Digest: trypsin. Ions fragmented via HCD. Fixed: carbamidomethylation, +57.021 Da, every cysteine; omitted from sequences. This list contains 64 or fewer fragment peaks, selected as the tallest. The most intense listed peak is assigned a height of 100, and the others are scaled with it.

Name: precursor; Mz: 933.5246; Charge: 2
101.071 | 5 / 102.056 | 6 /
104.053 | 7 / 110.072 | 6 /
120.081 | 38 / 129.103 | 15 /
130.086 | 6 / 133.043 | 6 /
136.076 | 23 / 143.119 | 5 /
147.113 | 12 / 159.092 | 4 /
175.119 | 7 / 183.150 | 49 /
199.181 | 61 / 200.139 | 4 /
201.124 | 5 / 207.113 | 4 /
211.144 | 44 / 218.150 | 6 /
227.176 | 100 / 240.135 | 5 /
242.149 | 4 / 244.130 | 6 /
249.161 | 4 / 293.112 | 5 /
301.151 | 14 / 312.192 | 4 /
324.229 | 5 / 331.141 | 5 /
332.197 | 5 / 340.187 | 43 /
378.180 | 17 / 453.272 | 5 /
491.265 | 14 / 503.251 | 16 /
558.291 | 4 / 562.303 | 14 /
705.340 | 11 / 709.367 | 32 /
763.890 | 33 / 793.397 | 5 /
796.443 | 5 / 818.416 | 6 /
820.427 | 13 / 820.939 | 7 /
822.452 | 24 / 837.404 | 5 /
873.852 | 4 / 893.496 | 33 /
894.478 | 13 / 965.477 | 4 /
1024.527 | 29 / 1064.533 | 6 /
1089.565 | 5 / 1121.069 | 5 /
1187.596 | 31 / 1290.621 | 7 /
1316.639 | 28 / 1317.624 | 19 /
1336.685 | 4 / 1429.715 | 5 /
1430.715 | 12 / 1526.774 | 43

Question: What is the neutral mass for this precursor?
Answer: 1865.035 Da, obtained as 2 × (m/z − 1.00728).

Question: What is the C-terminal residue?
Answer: The residue is lysine (K).

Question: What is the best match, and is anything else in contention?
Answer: LLLPLEYMAIFALCAK 0.99

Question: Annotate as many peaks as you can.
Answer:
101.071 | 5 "unassigned" / 102.056 | 6 "imm E" /
104.053 | 7 "imm M" / 110.072 | 6 "unassigned" /
120.081 | 38 "imm F" / 129.103 | 15 "y1-H2O" /
130.086 | 6 "y1-NH3" / 133.043 | 6 "imm C(cam)" /
136.076 | 23 "imm Y" / 143.119 | 5 "unassigned" /
147.113 | 12 "y1" / 159.092 | 4 "unassigned" /
175.119 | 7 "unassigned" / 183.150 | 49 "internal LP-CO" /
199.181 | 61 "a2" / 200.139 | 4 "y2-H2O" /
201.124 | 5 "y2-NH3" / 207.113 | 4 "unassigned" /
211.144 | 44 "internal LP" / 218.150 | 6 "y2" /
227.176 | 100 "b2" / 240.135 | 5 "unassigned" /
242.149 | 4 "unassigned" / 244.130 | 6 "unassigned" /
249.161 | 4 "unassigned" / 293.112 | 5 "internal EY" /
301.151 | 14 "unassigned" / 312.192 | 4 "unassigned" /
324.229 | 5 "internal LLP" / 331.141 | 5 "unassigned" /
332.197 | 5 "internal AIF" / 340.187 | 43 "internal PLE" /
378.180 | 17 "y3" / 453.272 | 5 "internal LPLE" /
491.265 | 14 "y4" / 503.251 | 16 "internal PLEY" /
558.291 | 4 "unassigned" / 562.303 | 14 "y5" /
705.340 | 11 "unassigned" / 709.367 | 32 "y6" /
763.890 | 33 "y13^2" / 793.397 | 5 "unassigned" /
796.443 | 5 "unassigned" / 818.416 | 6 "unassigned" /
820.427 | 13 "y14^2" / 820.939 | 7 "unassigned" /
822.452 | 24 "y7" / 837.404 | 5 "unassigned" /
873.852 | 4 "unassigned" / 893.496 | 33 "y8" /
894.478 | 13 "unassigned" / 965.477 | 4 "unassigned" /
1024.527 | 29 "y9" / 1064.533 | 6 "unassigned" /
1089.565 | 5 "unassigned" / 1121.069 | 5 "unassigned" /
1187.596 | 31 "y10" / 1290.621 | 7 "unassigned" /
1316.639 | 28 "y11" / 1317.624 | 19 "unassigned" /
1336.685 | 4 "unassigned" / 1429.715 | 5 "y12" /
1430.715 | 12 "unassigned" / 1526.774 | 43 "y13"

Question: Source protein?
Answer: Sister chromatid cohesion protein PDS5 homolog A (PDS5A, Q29RF7), residues 943 to 958.

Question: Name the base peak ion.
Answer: m/z 227.176, ion b2, the first 2 residues (LL), charge 1+.